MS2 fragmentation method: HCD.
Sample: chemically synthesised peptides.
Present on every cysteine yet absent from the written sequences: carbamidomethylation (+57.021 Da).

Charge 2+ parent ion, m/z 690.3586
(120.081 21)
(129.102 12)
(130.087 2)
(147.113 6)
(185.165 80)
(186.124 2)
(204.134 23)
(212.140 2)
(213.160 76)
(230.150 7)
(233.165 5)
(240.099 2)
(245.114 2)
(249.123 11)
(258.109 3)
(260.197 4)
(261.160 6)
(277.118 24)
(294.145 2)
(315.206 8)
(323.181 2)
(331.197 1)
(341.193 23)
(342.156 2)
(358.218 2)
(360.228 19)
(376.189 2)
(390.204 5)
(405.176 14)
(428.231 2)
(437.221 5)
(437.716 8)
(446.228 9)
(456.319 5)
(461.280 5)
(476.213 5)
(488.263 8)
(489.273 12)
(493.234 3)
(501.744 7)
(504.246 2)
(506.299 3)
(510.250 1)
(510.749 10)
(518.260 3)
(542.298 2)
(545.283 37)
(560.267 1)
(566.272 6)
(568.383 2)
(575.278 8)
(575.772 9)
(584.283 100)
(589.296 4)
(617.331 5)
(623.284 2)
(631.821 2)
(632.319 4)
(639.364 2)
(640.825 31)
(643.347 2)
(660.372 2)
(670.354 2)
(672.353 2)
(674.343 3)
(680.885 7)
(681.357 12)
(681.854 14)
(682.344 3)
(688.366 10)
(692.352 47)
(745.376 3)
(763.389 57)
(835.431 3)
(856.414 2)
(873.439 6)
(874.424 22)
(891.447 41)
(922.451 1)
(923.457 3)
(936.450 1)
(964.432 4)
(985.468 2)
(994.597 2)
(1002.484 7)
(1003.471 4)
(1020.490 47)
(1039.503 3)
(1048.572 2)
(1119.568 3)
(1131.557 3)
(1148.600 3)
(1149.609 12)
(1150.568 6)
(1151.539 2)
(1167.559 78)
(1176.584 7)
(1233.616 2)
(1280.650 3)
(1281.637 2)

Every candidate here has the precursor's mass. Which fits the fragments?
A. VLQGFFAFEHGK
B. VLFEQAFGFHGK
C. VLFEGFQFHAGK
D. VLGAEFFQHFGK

Candidate B, VLFEQAFGFHGK. Ion matches (b and y): 11 for A, 23 for B, 15 for C and 13 for D.

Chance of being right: 99%
Peaks accounted for:
- 120.08: imm(F)
- 129.10: y1-H2O
- 130.09: y1-NH3
- 147.11: y1
- 185.17: a2
- 186.12: y2-H2O
- 204.13: y2
- 213.16: b2
- 233.17: internal LF-CO
- 240.10: internal EQ-H2O
- 249.12: internal FE-CO
- 258.11: internal EQ
- 261.16: internal LF
- 277.12: internal FE
- 323.18: y3-H2O
- 341.19: y3
- 342.16: internal GFH
- 360.23: b3
- 390.20: internal LFE
- 405.18: internal FEQ
- 437.72: y8-NH3^2
- 446.23: y8^2
- 476.21: internal FEQA
- 488.26: y4
- 489.27: b4
- 501.74: y9-H2O^2
- 510.75: y9^2
- 518.26: internal LFEQ
- 545.28: y5
- 575.28: y10-H2O^2
- 575.77: y10-NH3^2
- 584.28: y10^2
- 617.33: b5
- 631.82: y11-H2O^2
- 632.32: y11-H2O^2 13C
- 640.83: y11^2
- 660.37: a6
- 670.35: b6-H2O
- 681.36: prec-H2O^2
- 681.85: prec-H2O^2 13C
- 688.37: b6
- 692.35: y6
- 763.39: y7
- 835.43: b7
- 874.42: y8-NH3
- 891.45: y8
- 1002.48: y9-H2O
- 1003.47: y9-NH3
- 1020.49: y9
- 1167.56: y10
- 1176.58: b10
- 1233.62: b11
- 1280.65: y11